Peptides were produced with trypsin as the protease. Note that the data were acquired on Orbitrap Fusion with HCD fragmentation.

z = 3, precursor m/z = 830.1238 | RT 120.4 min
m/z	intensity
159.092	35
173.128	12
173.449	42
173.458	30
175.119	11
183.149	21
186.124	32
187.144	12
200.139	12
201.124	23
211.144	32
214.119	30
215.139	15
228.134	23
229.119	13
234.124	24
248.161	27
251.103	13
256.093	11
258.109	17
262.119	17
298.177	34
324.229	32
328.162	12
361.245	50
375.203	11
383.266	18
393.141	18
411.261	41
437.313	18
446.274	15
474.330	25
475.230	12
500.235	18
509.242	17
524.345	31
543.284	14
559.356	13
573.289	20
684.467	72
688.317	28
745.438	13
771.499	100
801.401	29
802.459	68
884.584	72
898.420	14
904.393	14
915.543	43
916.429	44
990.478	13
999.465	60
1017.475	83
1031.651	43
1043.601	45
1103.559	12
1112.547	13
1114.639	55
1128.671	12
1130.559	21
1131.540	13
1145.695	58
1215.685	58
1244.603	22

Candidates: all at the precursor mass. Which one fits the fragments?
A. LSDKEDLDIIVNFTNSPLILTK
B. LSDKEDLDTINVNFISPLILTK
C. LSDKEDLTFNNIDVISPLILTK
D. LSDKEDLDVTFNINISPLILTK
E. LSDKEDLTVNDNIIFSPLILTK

B fits best. Number of matched b and y ions: 10 for A, 17 for B, 10 for C, 11 for D and 10 for E.

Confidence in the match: 99%
Peak assignments: 771.499 is y7, 1017.475 is b9, 684.467 is y6, 884.584 is y8, 999.465 is b9-H2O, 1145.695 is y10, 361.245 is y3, 916.429 is b8, 1031.651 is y9, 411.261 is int ISPL, 298.177 is int ISP, 186.124 is int NV-CO, 324.229 is int PLI, 211.144 is int PL, 214.119 is int NV, 801.401 is b7, 688.317 is b6, 248.161 is y2, 474.330 is y4, 234.124 is int NF-CO, 228.134 is int IN, 201.124 is b2, 1244.603 is b11, 183.149 is int PL-CO, 1130.559 is b10, 573.289 is b5, 500.235 is b9-H2O²⁺, 437.313 is int PLIL, 509.242 is b9²⁺, 262.119 is int NF, 215.139 is int TI, 898.420 is b8-H2O, 1112.547 is b10-H2O, 229.119 is int DL, 200.139 is int IN-CO, 328.162 is int NVN, 187.144 is int TI-CO, 1128.671 is y10-NH3, 475.230 is int NVNF, 173.128 is a2, 375.203 is int NFI